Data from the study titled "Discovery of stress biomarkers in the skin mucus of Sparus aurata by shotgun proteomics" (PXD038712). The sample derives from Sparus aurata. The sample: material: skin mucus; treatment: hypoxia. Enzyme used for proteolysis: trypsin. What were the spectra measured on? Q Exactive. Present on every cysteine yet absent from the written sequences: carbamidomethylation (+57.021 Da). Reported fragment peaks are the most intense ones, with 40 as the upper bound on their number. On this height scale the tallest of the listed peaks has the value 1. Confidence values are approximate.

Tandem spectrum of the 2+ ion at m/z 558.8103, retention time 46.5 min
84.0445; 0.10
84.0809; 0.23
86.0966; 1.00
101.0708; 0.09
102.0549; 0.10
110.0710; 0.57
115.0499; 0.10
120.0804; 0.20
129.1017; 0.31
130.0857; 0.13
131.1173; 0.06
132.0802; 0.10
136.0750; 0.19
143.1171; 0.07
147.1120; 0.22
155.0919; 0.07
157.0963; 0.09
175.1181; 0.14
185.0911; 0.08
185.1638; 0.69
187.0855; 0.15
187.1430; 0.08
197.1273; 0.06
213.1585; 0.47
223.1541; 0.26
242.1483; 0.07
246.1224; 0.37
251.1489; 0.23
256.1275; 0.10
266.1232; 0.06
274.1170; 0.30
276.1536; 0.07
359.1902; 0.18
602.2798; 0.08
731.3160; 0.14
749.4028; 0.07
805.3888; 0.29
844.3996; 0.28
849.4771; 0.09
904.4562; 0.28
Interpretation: VLVGEETIEK
Certainty: good, 90%
Lower-ranked matches: none in contention
Modified residues: none; Theoretical neutral mass: 1115.6074 Da; Error: -1.2 ppm; Share of listed intensity explained: 48%; Backbone bonds with an ion: 4 of 9; Source protein: Vacuolar fusion protein MON1 homolog (MON1A, A0A671WR09); Location: 85-94; Taxon: Sparus aurata; Residues the ladder does not order: V1-L2, G4-I8
Fragment ions: 147.1120 [y1+]; 276.1536 [y2+]; 805.3888 [y7+]; 904.4562 [y8+]; 213.1585 [b2+]; 129.1017 [y1-H2O+]; 130.0857 [y1-NH3+]; 185.1638 [a2+]; 84.0445 [E-H2O immonium]; 84.0809 [K-NH3 immonium]; 86.0966 [L/I immonium]; 102.0549 [E immonium]